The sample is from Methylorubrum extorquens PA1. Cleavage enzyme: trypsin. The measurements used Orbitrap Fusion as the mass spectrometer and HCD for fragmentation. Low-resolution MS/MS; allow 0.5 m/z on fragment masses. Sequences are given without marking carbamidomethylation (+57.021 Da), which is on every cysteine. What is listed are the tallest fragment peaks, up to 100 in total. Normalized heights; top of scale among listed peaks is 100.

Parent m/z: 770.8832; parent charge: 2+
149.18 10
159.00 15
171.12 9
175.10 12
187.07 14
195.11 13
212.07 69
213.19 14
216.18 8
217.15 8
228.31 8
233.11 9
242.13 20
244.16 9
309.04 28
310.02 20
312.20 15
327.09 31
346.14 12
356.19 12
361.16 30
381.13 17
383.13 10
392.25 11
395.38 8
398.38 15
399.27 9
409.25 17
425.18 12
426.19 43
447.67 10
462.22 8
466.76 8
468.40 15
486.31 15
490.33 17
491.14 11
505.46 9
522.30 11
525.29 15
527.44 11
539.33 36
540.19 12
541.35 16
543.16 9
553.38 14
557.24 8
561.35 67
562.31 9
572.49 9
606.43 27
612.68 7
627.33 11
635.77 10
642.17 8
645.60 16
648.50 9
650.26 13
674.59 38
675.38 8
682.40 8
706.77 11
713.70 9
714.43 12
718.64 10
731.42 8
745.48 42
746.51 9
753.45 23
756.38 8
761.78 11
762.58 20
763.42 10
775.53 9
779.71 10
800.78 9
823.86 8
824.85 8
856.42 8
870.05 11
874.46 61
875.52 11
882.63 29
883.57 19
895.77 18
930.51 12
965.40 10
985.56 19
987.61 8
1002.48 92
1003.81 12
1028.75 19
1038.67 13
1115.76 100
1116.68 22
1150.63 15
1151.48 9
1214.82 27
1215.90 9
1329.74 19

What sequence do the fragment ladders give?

Precursor (2+) at m/z 770.8832: neutral mass 1539.752 Da.

In the y series, reading runs from the C-terminus and begins at water plus a proton (19.018):
y1 175.10: +156.08 = R
y? 361.16: +186.06 = a gap consistent with W, or A + D, or E + G, or S + V
y? 490.33: +129.17 = E
y? 561.35: +71.02 = A
y? 674.59: +113.24 = L/I
y? 745.48: +70.89 = A
y? 874.46: +128.98 = E
y? 1002.48: +128.02 = K/Q
y? 1115.76: +113.28 = L/I
y? 1214.82: +99.06 = V
y? 1329.74: +114.92 = D
Last y -> MH+ (whole peptide): 211.02 = a gap consistent with N + P

In the b series, reading runs from the N-terminus and begins at a proton (1.007):
b2 212.07: +211.06 = a gap consistent with N + P
b3 327.09: +115.02 = D
b4 426.19: +99.10 = V
b5 539.33: +113.14 = L/I

The steps fix [211.06]DVL(K/Q)EALAE[186.06]R, where a mass stands for residues that they leave open. L stands for leucine or isoleucine, which have the same mass.

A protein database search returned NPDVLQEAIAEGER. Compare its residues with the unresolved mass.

211.06 = NP (calculated 211.096)
186.06 = GE (calculated 186.064)
The whole peptide comes to 1539.753 Da, against 1539.752 measured.

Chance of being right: 99%
Annotated peaks:
175.10 y1+
361.16 y3+
490.33 y4+
561.35 y5+
674.59 y6+
745.48 y7+
874.46 y8+
1002.48 y9+
1115.76 y10+
1214.82 y11+
1329.74 y12+
212.07 b2+
327.09 b3+
426.19 b4+
539.33 b5+
195.11 b2-NH3+
309.04 b3-H2O+
409.25 b4-NH3+
522.30 b5-NH3+
650.26 b6-NH3+
761.78 precursor-H2O++
540.19 b5+ isotope
562.31 y5+ isotope
746.51 y7+ isotope
875.52 y8+ isotope
1116.68 y10+ isotope
1215.90 y11+ isotope